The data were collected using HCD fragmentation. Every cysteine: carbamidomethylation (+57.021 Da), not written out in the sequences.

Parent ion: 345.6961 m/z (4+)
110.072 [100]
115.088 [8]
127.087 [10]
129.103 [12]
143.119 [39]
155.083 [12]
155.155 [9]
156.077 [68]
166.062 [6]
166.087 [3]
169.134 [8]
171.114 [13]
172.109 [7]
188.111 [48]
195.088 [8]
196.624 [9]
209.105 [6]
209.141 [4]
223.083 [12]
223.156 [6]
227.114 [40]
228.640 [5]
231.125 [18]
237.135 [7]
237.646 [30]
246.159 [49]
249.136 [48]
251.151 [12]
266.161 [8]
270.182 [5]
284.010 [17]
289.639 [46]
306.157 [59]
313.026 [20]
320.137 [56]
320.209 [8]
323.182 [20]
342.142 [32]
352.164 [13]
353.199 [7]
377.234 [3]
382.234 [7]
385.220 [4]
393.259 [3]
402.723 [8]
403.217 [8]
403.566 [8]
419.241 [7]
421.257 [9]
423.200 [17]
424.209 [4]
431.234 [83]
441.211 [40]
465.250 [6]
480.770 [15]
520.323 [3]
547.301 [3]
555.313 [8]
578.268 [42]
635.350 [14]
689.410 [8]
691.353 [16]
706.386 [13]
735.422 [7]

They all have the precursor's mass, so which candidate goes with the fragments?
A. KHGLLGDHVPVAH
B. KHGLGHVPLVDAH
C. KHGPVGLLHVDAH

KHGPVGLLHVDAH (C). Match counts for b and y ions: 6 for A, 8 for B and 16 for C.

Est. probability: 0.99
Annotated peaks: {"immonium H": 110.072, "int. GP-CO": 127.087, "int. GL-CO": 143.119, "int. GP": 155.083, "y_1": 156.077, "int. GL": 171.114, "int. HG": 195.088, "y_2-H2O": 209.105, "int. HV-CO": 209.141, "y_2": 227.114, "y_6+++": 231.125, "int. HV": 237.135, "b_2-NH3": 249.136, "b_5-H2O++": 251.151, "b_2": 266.161, "int. VGL": 270.182, "y_5++": 289.639, "b_3-NH3": 306.157, "b_3": 323.182, "y_3": 342.142, "int. HVD": 352.164, "y_10+++": 353.199, "b_11+++": 385.220, "y_7++": 402.723, "int. GLLH": 421.257, "y_4-H2O": 423.200, "y_8++": 431.234, "y_4": 441.211, "int. LHVD": 465.250, "y_9++": 480.770, "y_5": 578.268, "b_7": 689.410, "y_6": 691.353}